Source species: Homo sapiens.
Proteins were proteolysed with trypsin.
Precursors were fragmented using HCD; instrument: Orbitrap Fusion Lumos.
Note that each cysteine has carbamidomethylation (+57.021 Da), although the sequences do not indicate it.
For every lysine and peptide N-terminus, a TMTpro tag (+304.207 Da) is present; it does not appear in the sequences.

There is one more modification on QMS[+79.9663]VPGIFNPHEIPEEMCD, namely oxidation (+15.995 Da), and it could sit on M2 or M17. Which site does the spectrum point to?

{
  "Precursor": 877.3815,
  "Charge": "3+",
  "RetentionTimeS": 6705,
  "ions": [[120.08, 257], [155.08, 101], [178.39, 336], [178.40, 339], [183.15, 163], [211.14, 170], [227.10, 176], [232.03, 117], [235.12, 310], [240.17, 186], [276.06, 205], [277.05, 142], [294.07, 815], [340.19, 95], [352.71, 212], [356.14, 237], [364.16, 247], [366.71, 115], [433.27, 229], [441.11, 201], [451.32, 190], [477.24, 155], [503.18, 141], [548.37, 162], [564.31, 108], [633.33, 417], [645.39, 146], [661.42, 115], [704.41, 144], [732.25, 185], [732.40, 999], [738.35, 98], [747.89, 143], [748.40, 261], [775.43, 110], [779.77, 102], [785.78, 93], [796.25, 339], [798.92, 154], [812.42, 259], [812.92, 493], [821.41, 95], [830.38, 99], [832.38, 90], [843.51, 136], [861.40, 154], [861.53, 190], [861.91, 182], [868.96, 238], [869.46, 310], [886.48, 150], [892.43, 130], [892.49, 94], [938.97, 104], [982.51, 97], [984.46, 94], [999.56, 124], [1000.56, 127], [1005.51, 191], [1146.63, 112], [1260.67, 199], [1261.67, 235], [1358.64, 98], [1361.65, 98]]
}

The site of modification is M17; the peptide is QMS[+79.9663]VPGIFNPHEIPEEM[+15.9949]CD. M17 accounts for y3 at 441.11, y6 at 796.25 and b12++ at 861.40, which M2 cannot do.

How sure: 99%
Fragment assignments: 294.07 [y2], 441.11 [y3], 796.25 [y6], 433.27 [b1], 564.31 [b2], 830.38 [b4], 984.46 [b6], 1358.64 [b9], 861.40 [b12++], 276.06 [y2-H2O], 732.25 [y6-CH4SO], 633.33 [b3-H3PO4], 732.40 [b4-H3PO4], 886.48 [b6-H3PO4], 999.56 [b7-H3PO4], 1146.63 [b8-H3PO4], 1260.67 [b9-H3PO4], 747.89 [b11-H3PO4++], 812.42 [b12-H3PO4++], 868.96 [b13-H3PO4++], 155.08 [PG internal], 183.15 [IP-CO internal], 211.14 [IP internal], 227.10 [PE internal], 235.12 [PH internal], 340.19 [EIP internal], 356.14 [PEE internal], 364.16 [PHE internal], 477.24 [PHEI internal], 503.18 [PEEM[+15.9949] internal], 120.08 [immonium F], 812.92 [b12-H3PO4++ isotope], 861.91 [b12++ isotope], 869.46 [b13-H3PO4++ isotope], 1000.56 [b7-H3PO4 isotope], 1261.67 [b9-H3PO4 isotope]